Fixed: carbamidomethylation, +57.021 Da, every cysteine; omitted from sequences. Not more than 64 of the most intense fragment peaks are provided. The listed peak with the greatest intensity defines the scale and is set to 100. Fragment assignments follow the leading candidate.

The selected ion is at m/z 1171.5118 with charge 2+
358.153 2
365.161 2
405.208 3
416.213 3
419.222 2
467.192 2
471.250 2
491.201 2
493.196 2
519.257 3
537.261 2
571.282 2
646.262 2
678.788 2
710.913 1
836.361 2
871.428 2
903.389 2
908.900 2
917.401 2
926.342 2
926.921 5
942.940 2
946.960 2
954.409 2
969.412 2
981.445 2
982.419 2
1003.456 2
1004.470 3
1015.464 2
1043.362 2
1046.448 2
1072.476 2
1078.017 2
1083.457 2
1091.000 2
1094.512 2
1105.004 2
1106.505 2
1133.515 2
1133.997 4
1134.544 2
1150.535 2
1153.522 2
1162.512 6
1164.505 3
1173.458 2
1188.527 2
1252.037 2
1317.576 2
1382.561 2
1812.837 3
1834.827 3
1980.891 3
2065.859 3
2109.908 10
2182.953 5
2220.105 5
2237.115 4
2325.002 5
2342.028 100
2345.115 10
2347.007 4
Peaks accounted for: 2065.859 (y25); 405.208 (b3 +LYQ); 519.257 (b5 +GG); 1317.576 (b17); 1980.891 (b24); 2109.908 (b25 +E); 1812.837 (b23-NH3); 1162.512 (prec-H2O++)
Assignment: LYQGGPGGGSGGGGSGASGGPTIEEVD + a sodium ion in place of a proton (+21.982 Da) (site open) (about even, 40%); or anything else (about even, 60%)
Neutral mass: 2341.009 Da

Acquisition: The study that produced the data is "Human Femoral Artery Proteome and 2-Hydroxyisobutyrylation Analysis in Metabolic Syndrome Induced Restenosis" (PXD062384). Sample source (organism): Homo sapiens. Digestion protease: trypsin. The mass spectrometer was timsTOF Pro. Processing: isotope clusters collapsed and converted to charge 1; other peaks left as measured.